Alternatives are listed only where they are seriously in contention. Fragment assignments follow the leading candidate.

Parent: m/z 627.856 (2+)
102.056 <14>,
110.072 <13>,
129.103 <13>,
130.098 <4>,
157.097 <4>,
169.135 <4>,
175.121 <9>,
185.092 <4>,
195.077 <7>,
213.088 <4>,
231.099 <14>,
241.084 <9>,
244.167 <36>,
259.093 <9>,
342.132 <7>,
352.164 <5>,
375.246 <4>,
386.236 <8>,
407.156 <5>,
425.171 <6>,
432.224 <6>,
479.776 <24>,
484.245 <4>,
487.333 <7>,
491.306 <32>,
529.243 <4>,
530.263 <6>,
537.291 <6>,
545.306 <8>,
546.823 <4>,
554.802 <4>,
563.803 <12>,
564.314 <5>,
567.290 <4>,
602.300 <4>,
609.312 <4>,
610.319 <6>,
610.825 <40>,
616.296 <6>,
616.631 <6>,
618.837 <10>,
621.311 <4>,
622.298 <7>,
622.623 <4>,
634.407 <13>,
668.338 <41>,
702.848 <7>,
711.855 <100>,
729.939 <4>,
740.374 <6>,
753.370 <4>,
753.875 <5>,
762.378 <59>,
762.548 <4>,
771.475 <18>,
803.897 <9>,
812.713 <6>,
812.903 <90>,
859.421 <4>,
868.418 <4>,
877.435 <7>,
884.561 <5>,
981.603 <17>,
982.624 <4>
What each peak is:
* 487.333 = y4
* 634.407 = y5
* 771.475 = y6
* 386.236 = y6^2
* 884.561 = y7
* 981.603 = y8
* 491.306 = y8^2
* 484.245 = b5
* 621.311 = b6
* 554.802 = b10^2
* 129.103 = y1-H2O
* 546.823 = y9-H2O^2
* 618.837 = p-H2O^2
* 102.056 = imm. E
* 110.072 = imm. H
Peptide candidates:
#1 GSEPIHFALRK (confidence 99%)
Modifications: none | Formula: C57H91N17O15 | Calculated mass: 1253.6881 Da | Explained intensity: 20% | Protein match: NADH-quinone oxidoreductase subunit E (SAMN02745219_02956, A0A1M6KRI9) | Neutral mass: 1253.697 Da | Stretches of unproven order: G1-E3, A8-R10

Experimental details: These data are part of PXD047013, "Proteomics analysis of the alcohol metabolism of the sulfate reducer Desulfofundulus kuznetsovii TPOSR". Origin (species): Desulfofundulus sp. TPOSR. The protease used was trypsin. Instrument: Orbitrap Exploris 480; fragmentation: HCD.